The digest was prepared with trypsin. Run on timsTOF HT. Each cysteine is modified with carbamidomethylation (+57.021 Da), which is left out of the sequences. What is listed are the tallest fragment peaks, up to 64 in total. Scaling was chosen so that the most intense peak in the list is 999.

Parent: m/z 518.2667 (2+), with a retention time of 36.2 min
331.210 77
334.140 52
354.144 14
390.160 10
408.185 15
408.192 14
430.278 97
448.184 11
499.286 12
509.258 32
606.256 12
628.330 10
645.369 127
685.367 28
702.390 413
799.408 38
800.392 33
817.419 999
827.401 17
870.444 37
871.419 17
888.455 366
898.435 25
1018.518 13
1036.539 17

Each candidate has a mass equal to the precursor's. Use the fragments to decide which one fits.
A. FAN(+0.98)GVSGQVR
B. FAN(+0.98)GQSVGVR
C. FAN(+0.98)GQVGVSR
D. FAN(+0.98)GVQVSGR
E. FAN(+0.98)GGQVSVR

It's B: FAN(+0.98)GQSVGVR. For the b and y ions, the match counts are 5 for A, 8 for B, 5 for C, 5 for D and 6 for E.

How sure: confident
Marked peaks:
- y3, 331.210
- y4, 430.278
- y6, 645.369
- y7, 702.390
- y8, 817.419
- y9, 888.455
- b3, 334.140
- b6, 606.256
- y7-NH3, 685.367
- y8-H2O, 799.408
- y8-NH3, 800.392
- y9-H2O, 870.444
- parent-H2O²⁺, 509.258